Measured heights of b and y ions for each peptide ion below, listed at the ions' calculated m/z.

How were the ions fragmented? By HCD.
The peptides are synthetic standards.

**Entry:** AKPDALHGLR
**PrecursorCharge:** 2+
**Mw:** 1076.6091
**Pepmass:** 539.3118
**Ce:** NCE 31
175.119: 50 <y1>
200.139: 150 <b2>
333.706: 50 <y6²⁺>
345.224: 50 <y3>
391.219: 40 <y7²⁺>
439.746: 999 <y8²⁺>
482.283: 100 <y4>
503.793: 70 <y9²⁺>
595.367: 70 <y5>
666.405: 130 <y6>
781.432: 110 <y7>
878.484: 929 <y8>

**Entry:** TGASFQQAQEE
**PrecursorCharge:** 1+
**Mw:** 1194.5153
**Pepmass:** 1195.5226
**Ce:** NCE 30
148.060: 329 <y1>
230.114: 465 <b3>
277.103: 284 <y2>
405.162: 340 <y3>
464.214: 556 <b5>
592.273: 670 <b6>
604.257: 352 <y5>
720.331: 954 <b7>
732.316: 477 <y6>
791.368: 999 <b8>
919.427: 601 <b9>
1048.469: 488 <b10>

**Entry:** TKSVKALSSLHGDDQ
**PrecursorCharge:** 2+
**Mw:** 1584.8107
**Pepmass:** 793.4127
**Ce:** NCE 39
147.076: 210 <y1>
230.150: 639 <b2>
262.103: 180 <y2>
317.182: 420 <b3>
416.250: 130 <b4>
434.152: 80 <y4>
544.345: 50 <b5>
571.211: 999 <y5>
585.791: 30 <y11²⁺>
615.382: 60 <b6>
662.865: 20 <b13²⁺>
684.295: 100 <y6>
728.466: 50 <b7>
771.327: 110 <y7>
815.499: 20 <b8>
858.359: 200 <y8>
902.531: 40 <b9>
971.443: 140 <y9>
1015.615: 70 <b10>
1042.480: 230 <y10>
1170.575: 150 <y11>
1269.643: 40 <y12>
1356.675: 70 <y13>